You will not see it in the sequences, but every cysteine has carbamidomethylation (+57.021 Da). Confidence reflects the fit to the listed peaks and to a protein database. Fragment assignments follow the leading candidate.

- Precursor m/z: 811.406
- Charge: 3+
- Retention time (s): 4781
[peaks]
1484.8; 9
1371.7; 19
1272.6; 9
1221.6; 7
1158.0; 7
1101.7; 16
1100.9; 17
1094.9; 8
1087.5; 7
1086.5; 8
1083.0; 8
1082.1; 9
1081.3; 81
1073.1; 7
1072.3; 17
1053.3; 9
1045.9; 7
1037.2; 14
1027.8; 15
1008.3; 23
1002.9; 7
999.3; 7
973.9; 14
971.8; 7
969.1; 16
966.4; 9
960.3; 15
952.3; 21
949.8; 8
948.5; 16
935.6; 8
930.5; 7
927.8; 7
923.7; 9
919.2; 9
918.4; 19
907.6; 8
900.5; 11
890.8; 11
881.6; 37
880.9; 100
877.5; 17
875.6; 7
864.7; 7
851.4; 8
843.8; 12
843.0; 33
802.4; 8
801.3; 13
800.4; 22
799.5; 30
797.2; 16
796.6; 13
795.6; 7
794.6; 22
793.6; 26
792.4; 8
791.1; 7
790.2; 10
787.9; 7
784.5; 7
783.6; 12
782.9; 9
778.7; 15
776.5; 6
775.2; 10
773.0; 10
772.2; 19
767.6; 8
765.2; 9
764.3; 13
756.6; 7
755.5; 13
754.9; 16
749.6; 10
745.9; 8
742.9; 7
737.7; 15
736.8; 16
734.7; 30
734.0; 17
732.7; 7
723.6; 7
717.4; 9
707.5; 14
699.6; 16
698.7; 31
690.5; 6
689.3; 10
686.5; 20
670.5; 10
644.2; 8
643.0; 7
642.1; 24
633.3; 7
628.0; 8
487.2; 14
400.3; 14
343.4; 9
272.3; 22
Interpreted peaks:
- y2, 272.3
- y3, 343.4
- y4, 400.3
- y5, 487.2
- b13-H2O 2+, 628.0
- b7, 670.5
- b14 2+, 686.5
- y7, 717.4
- b15-H2O 2+, 734.0
- a8, 755.5
- b16 2+, 778.7
- b8, 783.6
- b8 M+1, 784.5
- y8, 877.5
- y17 2+ or b9-NH3, 881.6
- y9-H2O, 930.5
- y9, 948.5
- b20-H2O 2+, 1008.3
- b21 2+, 1045.9
- b22-H2O 2+, 1072.3
- b22 2+, 1081.3
- b11, 1086.5
- b13, 1272.6
- b14, 1371.7
- b15, 1484.8
Likeliest peptide: GPLDSTVIDGMSVVLACETSGAPR
Match confidence: 90%
Next best: n/a
PTMs: only the fixed ones
Precursor neutral mass: 2431.196 Da

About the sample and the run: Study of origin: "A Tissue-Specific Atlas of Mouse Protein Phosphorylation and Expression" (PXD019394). Organism(s): Mus musculus. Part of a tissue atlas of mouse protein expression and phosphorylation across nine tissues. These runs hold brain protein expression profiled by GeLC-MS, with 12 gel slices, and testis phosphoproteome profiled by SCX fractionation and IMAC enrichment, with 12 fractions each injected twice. Recorded for this sample: run type: fraction series; material: brain; extract: whole proteome, in-gel tryptic digest; fraction: 2. Enzyme used for proteolysis: trypsin. Peptides were fragmented with CID and the spectra were recorded on LTQ Orbitrap. Expect fragment mass errors of up to 0.5 m/z.